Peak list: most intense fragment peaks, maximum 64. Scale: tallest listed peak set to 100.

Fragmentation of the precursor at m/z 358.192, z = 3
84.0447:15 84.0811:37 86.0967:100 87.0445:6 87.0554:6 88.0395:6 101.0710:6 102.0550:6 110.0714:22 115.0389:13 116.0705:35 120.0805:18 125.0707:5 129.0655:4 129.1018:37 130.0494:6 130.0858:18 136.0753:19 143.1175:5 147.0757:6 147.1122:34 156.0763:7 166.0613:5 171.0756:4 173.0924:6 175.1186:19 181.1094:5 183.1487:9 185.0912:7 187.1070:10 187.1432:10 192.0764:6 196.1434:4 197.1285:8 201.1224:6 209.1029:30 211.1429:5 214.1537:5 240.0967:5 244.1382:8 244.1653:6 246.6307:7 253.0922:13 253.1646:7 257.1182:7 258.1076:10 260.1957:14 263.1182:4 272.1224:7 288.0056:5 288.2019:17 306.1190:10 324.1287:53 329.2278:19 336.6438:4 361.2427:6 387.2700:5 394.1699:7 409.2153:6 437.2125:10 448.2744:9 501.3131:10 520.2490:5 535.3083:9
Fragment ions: 84.0811 [immonium K-NH3], 86.0967 [immonium L/I], 88.0395 [immonium D], 110.0714 [immonium H], 129.1018 [y1-H2O], 130.0858 [y1-NH3], 147.1122 [y1], 181.1094 [a2], 209.1029 [b2], 253.0922 [int HD], 260.1957 [y2], 306.1190 [b3-H2O], 324.1287 [b3], 361.2427 [y3], 409.2153 [a4], 437.2125 [b4], 448.2744 [y4], 520.2490 [b5-H2O], 535.3083 [y5]
Leading candidate: AHDLTSSTIK, near certain
PTMs: none
Molecular formula: C45H77N13O17
Calculated monoisotopic mass: 1071.5560 Da
Explained intensity: 52%
Specificity: one end was not made by the enzyme
Order taken from the database: A1-H2

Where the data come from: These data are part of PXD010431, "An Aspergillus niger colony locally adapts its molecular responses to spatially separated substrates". The sample was prepared from Aspergillus niger. The peptides result from digestion with trypsin. Measurements were performed with Q Exactive as the instrument.